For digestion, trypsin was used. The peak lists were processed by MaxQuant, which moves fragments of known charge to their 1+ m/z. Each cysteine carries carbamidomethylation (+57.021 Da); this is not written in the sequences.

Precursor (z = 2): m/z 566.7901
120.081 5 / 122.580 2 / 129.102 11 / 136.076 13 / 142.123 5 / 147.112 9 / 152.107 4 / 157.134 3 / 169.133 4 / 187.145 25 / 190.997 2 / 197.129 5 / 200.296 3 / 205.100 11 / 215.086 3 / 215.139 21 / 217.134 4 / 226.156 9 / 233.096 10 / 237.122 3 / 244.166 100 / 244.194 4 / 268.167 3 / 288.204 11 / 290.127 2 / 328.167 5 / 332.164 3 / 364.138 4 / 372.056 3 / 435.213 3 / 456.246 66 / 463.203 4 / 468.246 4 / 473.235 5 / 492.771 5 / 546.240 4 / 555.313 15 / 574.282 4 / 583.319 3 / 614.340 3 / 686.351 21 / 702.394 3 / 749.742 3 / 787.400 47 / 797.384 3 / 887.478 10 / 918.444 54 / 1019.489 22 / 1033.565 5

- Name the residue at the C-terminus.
  K (lysine).

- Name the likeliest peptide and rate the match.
  LTMTMVPDPK
Estimated confidence: 0.99

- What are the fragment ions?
  129.102 = y1-H2O, 147.112 = y1, 187.145 = a2, 197.129 = b2-H2O, 205.100 = internal-TM-CO, 215.086 = internal-TM-H2O, 215.139 = b2, 226.156 = y2-H2O, 233.096 = internal-TM, 244.166 = y2, 328.167 = b3-H2O, 332.164 = internal-TMV, 364.138 = internal-MTM, 456.246 = y4, 463.203 = internal-MTMV, 555.313 = y5, 686.351 = y6, 787.400 = y7, 918.444 = y8, 1019.489 = y9

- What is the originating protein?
  Presequence protease, mitochondrial (SFRICE_041661, A0A2H1W6R8, Spodoptera frugiperda), residues 497 to 506; the same sequence is also encoded elsewhere (other genes: 3).

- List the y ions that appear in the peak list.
  y1, y2, y4, y5, y6, y7, y8 and y9.

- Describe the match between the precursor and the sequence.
  Calculation gives m/z 566.7907, hence an error of -1.0 ppm.